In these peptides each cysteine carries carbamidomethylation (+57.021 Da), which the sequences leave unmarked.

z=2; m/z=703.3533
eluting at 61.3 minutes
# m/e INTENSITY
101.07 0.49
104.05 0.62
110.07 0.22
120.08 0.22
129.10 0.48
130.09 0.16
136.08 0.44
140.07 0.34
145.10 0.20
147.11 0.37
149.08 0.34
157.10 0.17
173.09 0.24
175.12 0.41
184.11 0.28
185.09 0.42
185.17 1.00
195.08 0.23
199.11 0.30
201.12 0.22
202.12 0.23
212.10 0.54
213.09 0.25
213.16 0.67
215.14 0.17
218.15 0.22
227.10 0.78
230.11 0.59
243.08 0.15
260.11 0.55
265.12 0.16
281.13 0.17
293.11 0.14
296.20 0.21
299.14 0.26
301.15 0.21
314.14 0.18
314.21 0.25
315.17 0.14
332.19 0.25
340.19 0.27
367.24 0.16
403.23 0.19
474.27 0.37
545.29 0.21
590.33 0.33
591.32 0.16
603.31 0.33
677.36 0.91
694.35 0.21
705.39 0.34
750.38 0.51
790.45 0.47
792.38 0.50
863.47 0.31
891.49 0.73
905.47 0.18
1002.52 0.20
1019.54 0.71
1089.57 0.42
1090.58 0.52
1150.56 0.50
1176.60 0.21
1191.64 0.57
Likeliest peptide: QTSPELFEAANAK (99%)
PTMs: none
Calculated monoisotopic mass: 1404.6885 Da
Precursor error: +2.5 ppm
Matched intensity: 34%
Cleavages seen: 10 of 12
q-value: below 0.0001
Source protein: Large ribosomal subunit protein mL40 (CAALFM_C108520CA, Q59QC1)
Precursor neutral mass: 1404.692 Da
Assignments: 147.11 y1 | 218.15 y2 | 332.19 y3 | 403.23 y4 | 474.27 y5 | 603.31 y6 | 750.38 y7 | 863.47 y8 | 1089.57 y10 | 545.29 y10++ | 1176.60 y11 | 230.11 b2 | 129.10 y1-H2O | 130.09 y1-NH3 | 201.12 y2-NH3 | 315.17 y3-NH3 | 212.10 b2-H2O | 213.09 b2-NH3 | 299.14 b3-H2O | 101.07 a1 | 202.12 a2 | 694.35 prec-H2O++ | 314.14 internal-SPE | 340.19 internal-PEL | 120.08 immonium F
Further peaks fit a co-eluting peptide: IVTAQTISGTGSLR (2+), giving 175.12 y1 | 213.16 b2 | 314.21 b3 | 590.33 y6 | 677.36 y7 | 790.45 y8 | 891.49 y9 | 1191.64 y12

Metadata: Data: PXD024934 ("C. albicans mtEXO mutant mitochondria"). The sample was obtained from Candida albicans. Experimental condition: material: isolated mitochondria; extract: FASP trypsin digest. Digestion protease: trypsin. Which instrument and fragmentation? LTQ Orbitrap Elite and HCD.